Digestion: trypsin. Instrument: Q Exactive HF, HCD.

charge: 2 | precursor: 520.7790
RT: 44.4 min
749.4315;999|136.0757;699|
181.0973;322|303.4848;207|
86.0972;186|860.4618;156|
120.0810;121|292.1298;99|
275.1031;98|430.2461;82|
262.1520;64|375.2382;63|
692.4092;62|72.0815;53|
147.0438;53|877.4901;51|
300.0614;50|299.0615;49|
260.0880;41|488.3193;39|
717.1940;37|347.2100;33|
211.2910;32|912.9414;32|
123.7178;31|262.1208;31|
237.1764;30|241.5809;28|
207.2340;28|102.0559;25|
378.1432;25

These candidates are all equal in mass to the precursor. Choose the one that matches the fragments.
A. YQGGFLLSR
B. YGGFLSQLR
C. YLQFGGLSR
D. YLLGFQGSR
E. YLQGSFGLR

The answer is A. Matched b and y fragment ions: 7 for A, 1 for B, 3 for C, 2 for D and 1 for E.

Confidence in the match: secure, 99%
Matched peaks: {"749.4315": "y7", "136.0757": "Y immonium", "86.0972": "L/I immonium", "860.4618": "y8-NH3", "120.0810": "F immonium", "292.1298": "b2", "275.1031": "b2-NH3", "430.2461": "y8-H2O++", "262.1520": "y2", "375.2382": "y3", "692.4092": "y6", "877.4901": "y8", "488.3193": "y4", "262.1208": "internal GGF"}